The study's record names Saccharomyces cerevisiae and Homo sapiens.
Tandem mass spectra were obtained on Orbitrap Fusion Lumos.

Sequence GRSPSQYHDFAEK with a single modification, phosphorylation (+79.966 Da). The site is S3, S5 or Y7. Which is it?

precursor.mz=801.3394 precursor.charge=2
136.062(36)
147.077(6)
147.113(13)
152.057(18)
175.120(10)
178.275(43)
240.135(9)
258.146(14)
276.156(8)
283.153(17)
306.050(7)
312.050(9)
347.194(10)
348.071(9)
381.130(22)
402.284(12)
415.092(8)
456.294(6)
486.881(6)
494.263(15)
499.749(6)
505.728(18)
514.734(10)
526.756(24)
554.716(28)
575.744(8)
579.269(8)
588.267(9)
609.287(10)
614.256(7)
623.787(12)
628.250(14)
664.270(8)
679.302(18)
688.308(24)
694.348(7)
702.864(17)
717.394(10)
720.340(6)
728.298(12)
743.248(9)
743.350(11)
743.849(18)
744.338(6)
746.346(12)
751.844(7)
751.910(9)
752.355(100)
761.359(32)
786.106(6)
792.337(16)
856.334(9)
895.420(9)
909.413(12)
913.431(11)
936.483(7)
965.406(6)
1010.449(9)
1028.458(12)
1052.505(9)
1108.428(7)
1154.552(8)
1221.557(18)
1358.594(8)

The residue carrying it is S3: GRS[Phospho]PSQYHDFAEK. With the modification on S3 there is a fit to b3 at 381.130 and y10 at 1221.557; with it on S5 there is not. Ion(s) b3 at 381.130, y7 at 909.413 and y10 at 1221.557: match for S3, no match for Y7.

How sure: 98%
Peak labels: 147.113 [y1], 276.156 [y2], 347.194 [y3], 494.263 [y4], 609.287 [y5], 746.346 [y6], 909.413 [y7], 1221.557 [y10], 381.130 [b3], 856.334 [b7], 1108.428 [b9], 554.716 [b9++], 628.250 [b10++], 728.298 [b12++], 258.146 [y2-H2O], 283.153 [b3-H3PO4], 895.420 [b8-H3PO4], 1010.449 [b9-H3PO4], 505.728 [b9-H3PO4++], 679.302 [b12-H3PO4++], 752.355 [precursor-H3PO4++], 792.337 [precursor-H2O++]